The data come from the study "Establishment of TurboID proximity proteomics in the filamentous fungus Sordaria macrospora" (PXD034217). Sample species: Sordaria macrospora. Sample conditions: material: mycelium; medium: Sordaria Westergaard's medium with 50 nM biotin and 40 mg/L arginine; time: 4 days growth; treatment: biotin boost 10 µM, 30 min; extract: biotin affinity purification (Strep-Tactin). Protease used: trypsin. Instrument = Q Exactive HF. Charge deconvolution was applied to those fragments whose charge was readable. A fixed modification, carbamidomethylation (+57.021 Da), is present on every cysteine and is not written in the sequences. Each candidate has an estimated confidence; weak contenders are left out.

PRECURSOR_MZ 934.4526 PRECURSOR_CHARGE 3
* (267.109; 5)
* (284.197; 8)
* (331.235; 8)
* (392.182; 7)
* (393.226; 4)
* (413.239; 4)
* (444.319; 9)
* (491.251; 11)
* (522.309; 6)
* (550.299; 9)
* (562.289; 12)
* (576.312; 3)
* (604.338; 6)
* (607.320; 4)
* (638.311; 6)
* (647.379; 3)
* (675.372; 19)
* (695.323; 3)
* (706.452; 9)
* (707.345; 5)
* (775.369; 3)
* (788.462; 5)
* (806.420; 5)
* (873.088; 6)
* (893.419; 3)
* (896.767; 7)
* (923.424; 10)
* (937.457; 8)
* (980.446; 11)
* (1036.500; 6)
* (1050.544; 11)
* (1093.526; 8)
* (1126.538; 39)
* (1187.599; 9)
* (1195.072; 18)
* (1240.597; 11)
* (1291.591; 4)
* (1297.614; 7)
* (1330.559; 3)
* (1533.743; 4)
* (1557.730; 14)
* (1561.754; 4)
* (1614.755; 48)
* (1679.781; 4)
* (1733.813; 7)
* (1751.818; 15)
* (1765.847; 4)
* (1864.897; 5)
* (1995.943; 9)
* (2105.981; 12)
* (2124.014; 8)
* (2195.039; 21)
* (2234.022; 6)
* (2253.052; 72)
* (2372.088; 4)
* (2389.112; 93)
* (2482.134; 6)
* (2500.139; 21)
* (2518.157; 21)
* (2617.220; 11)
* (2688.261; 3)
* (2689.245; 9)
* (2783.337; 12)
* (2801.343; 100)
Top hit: unassigned